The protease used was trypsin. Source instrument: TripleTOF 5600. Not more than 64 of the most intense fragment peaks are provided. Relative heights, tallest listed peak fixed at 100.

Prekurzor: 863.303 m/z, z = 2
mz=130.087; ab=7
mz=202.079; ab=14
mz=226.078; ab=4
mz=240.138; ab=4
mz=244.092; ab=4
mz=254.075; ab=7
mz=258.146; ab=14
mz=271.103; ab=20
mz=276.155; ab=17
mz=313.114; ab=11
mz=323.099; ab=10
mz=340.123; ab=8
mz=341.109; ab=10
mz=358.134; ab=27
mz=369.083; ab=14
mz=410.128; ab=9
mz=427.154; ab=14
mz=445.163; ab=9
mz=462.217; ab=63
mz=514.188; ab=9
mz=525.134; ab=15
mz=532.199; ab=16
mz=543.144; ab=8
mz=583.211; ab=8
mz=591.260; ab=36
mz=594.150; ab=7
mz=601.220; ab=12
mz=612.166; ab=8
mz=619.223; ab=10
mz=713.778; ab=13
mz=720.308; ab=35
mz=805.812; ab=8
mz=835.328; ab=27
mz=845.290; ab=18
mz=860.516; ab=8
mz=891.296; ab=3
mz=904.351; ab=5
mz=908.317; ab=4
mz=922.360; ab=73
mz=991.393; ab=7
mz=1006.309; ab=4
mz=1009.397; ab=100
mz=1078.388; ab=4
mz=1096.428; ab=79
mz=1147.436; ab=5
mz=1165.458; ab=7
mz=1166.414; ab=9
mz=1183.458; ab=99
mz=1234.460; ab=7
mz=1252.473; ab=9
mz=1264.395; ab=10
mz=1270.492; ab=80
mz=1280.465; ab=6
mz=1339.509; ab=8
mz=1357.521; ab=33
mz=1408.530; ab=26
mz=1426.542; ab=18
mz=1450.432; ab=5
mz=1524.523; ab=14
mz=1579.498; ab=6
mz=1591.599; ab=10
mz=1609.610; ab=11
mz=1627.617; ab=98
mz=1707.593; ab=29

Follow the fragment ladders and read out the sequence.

The 2+ precursor ion, m/z 863.303, has neutral mass 1724.591 Da.

y-ion ladder, read starting at the C-terminus, from H2O plus a proton (19.018):
y2 276.155: +257.137 = tentatively E + K, or R + T, order unknown
y? 462.217: +186.062 = tentatively W, or A + D, or E + G, order unknown
y? 591.260: +129.043 = E
y? 720.308: +129.048 = E
y? 835.328: +115.020 = D
y? 922.360: +87.032 = S
y? 1009.397: +87.037 = S
y? 1096.428: +87.031 = S
y? 1183.458: +87.030 = S
y? 1270.492: +87.034 = S
y? 1357.521: +87.029 = S
y? 1524.523: +167.002 = S(+79.97)
Subtract the last y ion from the whole peptide (MH+): 201.08 = tentatively N + S, order unknown

b ladder (N-terminus first), start = proton (1.007):
b2 202.079: +201.072 = tentatively N + S, order unknown
b3 369.083: +167.004 = S(+79.97)
b5 543.144: +174.061 = perhaps S + S
b? 1006.309: +463.165 = a gap, not read here
b? 1264.395: +258.086 = perhaps E + E
b? 1579.498: +315.103 = tentatively E + W, order unknown
The whole peptide (MH+ - H2O) lies 128.09 above the last b ion, matching K

Across the two ladders, b 1579.498 to the complement of y 276.155: 129.05 = E

That gives <gap 201.072>S(ph)SSSSSSDEE<gap 186.062>EK; these steps do not settle the rest.

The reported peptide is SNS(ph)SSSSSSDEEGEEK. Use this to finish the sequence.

SN weighs 201.075, for the gap of 201.072.
GE weighs 186.064, for the gap of 186.062.
Peptide mass: 1724.590 Da (calculated).

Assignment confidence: firm
Peaks accounted for:
276.155: y2
462.217: y4
591.260: y5
720.308: y6
835.328: y7
922.360: y8
1009.397: y9
1096.428: y10
1183.458: y11
1270.492: y12
1357.521: y13
1524.523: y14
202.079: b2
369.083: b3
543.144: b5
1006.309: b10
1264.395: b12
1450.432: b14
1579.498: b15
130.087: y1-NH3
258.146: y2-H2O
904.351: y8-H2O
991.393: y9-H2O
1165.458: y11-H2O
1252.473: y12-H2O
1339.509: y13-H2O
1426.542: y14-H3PO4
713.778: y14-H3PO4++
271.103: b3-H3PO4
358.134: b4-H3PO4
445.163: b5-H3PO4
525.134: b5-H2O
532.199: b6-H3PO4
612.166: b6-H2O
619.223: b7-H3PO4
908.317: b10-H3PO4
1166.414: b12-H3PO4